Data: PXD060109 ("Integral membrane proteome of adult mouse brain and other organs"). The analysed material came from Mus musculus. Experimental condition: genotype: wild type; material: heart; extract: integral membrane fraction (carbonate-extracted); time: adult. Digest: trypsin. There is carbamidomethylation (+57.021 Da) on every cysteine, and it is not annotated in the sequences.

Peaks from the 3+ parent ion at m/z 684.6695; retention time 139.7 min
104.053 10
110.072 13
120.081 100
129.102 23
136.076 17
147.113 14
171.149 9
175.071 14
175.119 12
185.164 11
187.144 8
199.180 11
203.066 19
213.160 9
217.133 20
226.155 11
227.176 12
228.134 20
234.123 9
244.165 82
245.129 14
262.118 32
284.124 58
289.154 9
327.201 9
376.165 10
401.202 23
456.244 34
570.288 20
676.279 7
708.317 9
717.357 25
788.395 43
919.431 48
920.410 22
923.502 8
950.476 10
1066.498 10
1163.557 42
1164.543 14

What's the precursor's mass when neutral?
(m/z − 1.00728) × 3 = 2050.987 Da.

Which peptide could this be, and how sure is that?
* DSVVLNFNPFMAFNPDPK | 0.99

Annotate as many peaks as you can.
- M immonium, 104.05
- F immonium, 120.08
- y1-H2O, 129.10
- y1, 147.11
- a2, 175.07
- VL-CO internal, 185.16
- b2, 203.07
- VL internal, 213.16
- PF-CO internal, 217.13
- y2-H2O, 226.16
- LN internal, 228.13
- NF-CO internal, 234.12
- y2, 244.17
- PF internal, 245.13
- NF internal, 262.12
- b3-H2O, 284.12
- VLN internal, 327.20
- b4, 401.20
- y4, 456.24
- y5, 570.29
- PFMAFN internal, 708.32
- y6, 717.36
- y7, 788.40
- y8, 919.43
- y9, 1066.50
- y10, 1163.56

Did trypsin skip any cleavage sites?
None.

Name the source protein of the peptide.
Carnitine O-palmitoyltransferase 2, mitochondrial (Cpt2, P52825), residues 125 to 142.

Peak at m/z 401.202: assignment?
m/z 401.202 represents b4, namely the first 4 residues (DSVV), charge 1+.